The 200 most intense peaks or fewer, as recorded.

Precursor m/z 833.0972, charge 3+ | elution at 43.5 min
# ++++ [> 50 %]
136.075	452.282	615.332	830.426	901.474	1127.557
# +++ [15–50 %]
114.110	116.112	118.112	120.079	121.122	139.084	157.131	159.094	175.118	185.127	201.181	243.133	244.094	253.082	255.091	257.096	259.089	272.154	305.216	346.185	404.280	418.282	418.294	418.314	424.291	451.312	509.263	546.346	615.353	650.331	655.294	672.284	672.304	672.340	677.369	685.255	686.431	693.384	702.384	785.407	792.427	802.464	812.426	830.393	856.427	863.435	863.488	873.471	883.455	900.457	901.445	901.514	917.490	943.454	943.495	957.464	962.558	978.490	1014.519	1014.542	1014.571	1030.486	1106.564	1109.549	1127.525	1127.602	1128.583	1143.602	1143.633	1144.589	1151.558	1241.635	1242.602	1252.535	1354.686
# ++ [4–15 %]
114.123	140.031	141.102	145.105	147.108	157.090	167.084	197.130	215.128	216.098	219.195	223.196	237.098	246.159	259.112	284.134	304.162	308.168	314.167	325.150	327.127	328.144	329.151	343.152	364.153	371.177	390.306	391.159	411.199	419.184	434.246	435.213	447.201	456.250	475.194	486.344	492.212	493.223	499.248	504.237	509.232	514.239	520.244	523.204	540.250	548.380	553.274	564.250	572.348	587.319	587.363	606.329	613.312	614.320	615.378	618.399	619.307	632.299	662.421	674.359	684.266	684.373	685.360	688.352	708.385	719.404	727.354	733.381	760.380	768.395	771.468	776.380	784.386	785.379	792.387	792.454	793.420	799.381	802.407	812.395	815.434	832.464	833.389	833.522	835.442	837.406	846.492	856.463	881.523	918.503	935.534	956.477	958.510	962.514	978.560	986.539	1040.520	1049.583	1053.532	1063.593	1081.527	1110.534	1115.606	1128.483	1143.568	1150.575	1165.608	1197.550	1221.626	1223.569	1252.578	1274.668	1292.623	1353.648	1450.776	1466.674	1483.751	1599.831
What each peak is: 175.118 -> y(1) +R, 346.185 -> y(3) +GN, 672.304 -> y(5) +YY, 785.407 -> y(6) +I, 856.427 -> y(7) +A, 943.454 -> y(8) +S, 1030.486 -> y(9) +S, 1127.557 -> y(10) +P, 1354.686 -> y(12) +LN, 452.282 -> b(1) +[iTRAQ8plex]-F, 615.353 -> b(2) +Y, 702.384 -> b(3) +S, 830.426 -> b(4) +Q, 901.474 -> b(5) +A, 1014.542 -> b(6) +I, 1143.602 -> b(7) +E, 329.151 -> y(3)-17, 492.212 -> y(4)-17, 655.294 -> y(5)-17, 328.144 -> y(5)-17^2, 1109.549 -> y(10)-18, 1110.534 -> y(10)-17, 1223.569 -> y(11)-18, 1466.674 -> y(13)-17, 684.373 -> b(3)-18, 812.426 -> b(4)-18, 883.455 -> b(5)-18, 1450.776 -> b(10)-17, 424.291 -> a(1), 1115.606 -> a(7), 456.250 -> PSSAI internal, 619.307 -> PSSAIY internal, 136.075 -> Imm-Y, 114.110 -> reporter ion, 116.112 -> reporter ion, 118.112 -> reporter ion, 121.122 -> reporter ion
First choice: [iTRAQ8plex]-FYSQAIELNPSSAIYYGNR, 99%
Calculated monoisotopic mass: 2496.2592 Da | Bond coverage: 15 of 18 | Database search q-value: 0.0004 | Protein match: Serine/threonine-protein phosphatase (PPP5C, A0ABI8A694) | Organism: Felis catus | Neutral mass: 2496.270 Da | Residues the ladder does not order: L8-N9, G17-N18

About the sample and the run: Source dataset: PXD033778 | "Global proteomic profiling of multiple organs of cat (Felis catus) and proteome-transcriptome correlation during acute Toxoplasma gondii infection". The material is from Felis catus. Experimental condition: time: 7 days post-infection. Protease used: trypsin. Instrument: TripleTOF 5600.